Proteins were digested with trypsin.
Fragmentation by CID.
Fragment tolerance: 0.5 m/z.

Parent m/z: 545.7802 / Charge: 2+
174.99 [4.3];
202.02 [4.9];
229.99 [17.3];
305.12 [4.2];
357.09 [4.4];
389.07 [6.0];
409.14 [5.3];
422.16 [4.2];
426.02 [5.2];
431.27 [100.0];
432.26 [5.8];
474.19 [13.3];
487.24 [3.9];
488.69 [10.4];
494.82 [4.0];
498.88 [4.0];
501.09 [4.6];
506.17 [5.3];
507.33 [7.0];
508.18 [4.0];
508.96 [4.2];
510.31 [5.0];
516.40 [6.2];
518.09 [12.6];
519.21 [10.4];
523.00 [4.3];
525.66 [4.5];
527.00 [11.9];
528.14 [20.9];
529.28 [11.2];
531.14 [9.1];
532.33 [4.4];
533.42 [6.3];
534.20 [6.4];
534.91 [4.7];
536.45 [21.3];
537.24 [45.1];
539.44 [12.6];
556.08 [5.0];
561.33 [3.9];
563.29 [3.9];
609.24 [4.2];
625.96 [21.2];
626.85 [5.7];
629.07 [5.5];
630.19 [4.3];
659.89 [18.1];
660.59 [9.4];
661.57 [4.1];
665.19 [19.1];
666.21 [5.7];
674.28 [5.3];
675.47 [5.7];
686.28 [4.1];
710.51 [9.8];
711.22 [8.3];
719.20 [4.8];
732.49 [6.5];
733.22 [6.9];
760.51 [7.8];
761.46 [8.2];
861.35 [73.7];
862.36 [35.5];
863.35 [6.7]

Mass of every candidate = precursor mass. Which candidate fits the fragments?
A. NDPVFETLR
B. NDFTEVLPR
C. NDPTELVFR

A; NDPVFETLR. Matches among the b and y ions: 9 for A, 5 for B and 6 for C.

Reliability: almost certain, 99%
Peak annotations: {"y1": 174.99, "a2": 202.02, "b2": 229.99, "y3": 389.07, "b4-NH3": 409.14, "b4": 426.02, "y7++": 431.27, "y8++": 488.69, "y4": 518.09, "parent-H2O++": 536.45, "b5-NH3": 556.08, "y5": 665.19, "y5 13C": 666.21, "y7": 861.35, "y7 13C": 862.36}